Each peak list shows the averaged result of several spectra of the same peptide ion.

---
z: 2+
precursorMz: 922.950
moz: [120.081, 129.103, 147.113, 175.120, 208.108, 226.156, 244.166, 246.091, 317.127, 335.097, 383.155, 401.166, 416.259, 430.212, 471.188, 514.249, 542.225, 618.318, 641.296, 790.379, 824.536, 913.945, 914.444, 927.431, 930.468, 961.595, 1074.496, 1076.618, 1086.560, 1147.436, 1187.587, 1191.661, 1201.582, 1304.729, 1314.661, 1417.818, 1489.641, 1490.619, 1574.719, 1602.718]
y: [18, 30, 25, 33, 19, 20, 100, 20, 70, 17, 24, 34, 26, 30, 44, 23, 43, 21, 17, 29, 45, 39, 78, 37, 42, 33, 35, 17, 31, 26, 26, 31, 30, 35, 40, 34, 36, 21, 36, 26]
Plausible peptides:
1. QPFDAVIFHGDSDQLR | confident, 99%
Modified residues: none | Chemical formula: C82H121N23O26 | Intensity explained: 38% | Source protein: Bifunctional protein PutA (putA, P09546)
Explained peaks: 175.120 y1, 416.259 y3, 618.318 y5, 790.379 y7, 927.431 y8, 1074.496 y9, 1187.587 y10, 514.249 y4-NH3, 1602.718 y14-NH3, 208.108 b2-H2O, 471.188 b4-NH3, 542.225 b5-NH3, 641.296 b6-NH3, 913.945 precursor-H2O++, 914.444 precursor-NH3++, 120.081 Imm-F

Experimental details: Sample source (organism): Escherichia coli. Fragmentation type: HCD.